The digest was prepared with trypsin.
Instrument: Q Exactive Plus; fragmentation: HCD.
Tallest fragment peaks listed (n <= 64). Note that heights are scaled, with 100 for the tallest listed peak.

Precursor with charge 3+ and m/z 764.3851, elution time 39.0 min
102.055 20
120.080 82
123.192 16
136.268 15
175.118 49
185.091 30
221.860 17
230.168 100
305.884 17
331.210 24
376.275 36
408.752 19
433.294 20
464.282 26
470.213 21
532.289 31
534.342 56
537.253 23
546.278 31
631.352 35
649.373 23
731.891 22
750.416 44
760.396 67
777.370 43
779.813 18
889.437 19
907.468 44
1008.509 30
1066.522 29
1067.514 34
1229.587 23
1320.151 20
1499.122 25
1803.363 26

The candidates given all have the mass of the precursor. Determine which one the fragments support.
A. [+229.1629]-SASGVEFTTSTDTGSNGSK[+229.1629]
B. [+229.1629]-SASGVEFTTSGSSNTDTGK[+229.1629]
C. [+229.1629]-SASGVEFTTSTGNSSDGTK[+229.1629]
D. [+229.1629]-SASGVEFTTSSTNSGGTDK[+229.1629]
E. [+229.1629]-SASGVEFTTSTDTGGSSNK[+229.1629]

[+229.1629]-SASGVEFTTSGSSNTDTGK[+229.1629], choice B.

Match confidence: confident
Fragment ions: 230.168 = intact tag, 120.080 = immonium F, 760.396 = b(6), 534.342 = y(3), 750.416 = y(5), 907.468 = b(7), 376.275 = y(1), 631.352 = b(5), 532.289 = b(4), 1008.509 = b(8), 649.373 = y(4), 102.055 = immonium E, 433.294 = y(2)